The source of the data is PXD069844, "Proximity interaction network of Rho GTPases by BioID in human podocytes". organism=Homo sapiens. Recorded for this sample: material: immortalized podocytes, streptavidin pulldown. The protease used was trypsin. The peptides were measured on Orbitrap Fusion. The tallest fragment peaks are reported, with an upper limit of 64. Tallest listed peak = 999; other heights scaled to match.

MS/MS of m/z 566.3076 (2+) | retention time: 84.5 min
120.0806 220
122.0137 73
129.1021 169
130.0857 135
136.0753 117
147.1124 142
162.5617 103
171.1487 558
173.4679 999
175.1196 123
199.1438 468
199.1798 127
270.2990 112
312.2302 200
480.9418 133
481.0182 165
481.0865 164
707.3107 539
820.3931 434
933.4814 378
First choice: VVLLGEGC(cm)VGK, probability 0.90
PTMs: carboxymethylation on C8 | Elemental formula: C49H86N12O16S | Calculated mass: 1130.6005 Da | Share of listed intensity explained: 56% | Bonds covered: 4 of 10 | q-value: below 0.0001 | Taxon: Homo sapiens | Neutral mass: 1130.601 Da | Stretches of unproven order: G5-G10
Peaks accounted for:
120.0806 220 unknown
122.0137 73 unknown
129.1021 169 y1-H2O
130.0857 135 y1-NH3
136.0753 117 unknown
147.1124 142 y1
162.5617 103 unknown
171.1487 558 a2
173.4679 999 unknown
175.1196 123 unknown
199.1438 468 b2
199.1798 127 unknown
270.2990 112 unknown
312.2302 200 b3
480.9418 133 unknown
481.0182 165 unknown
481.0865 164 unknown
707.3107 539 y7
820.3931 434 y8
933.4814 378 y9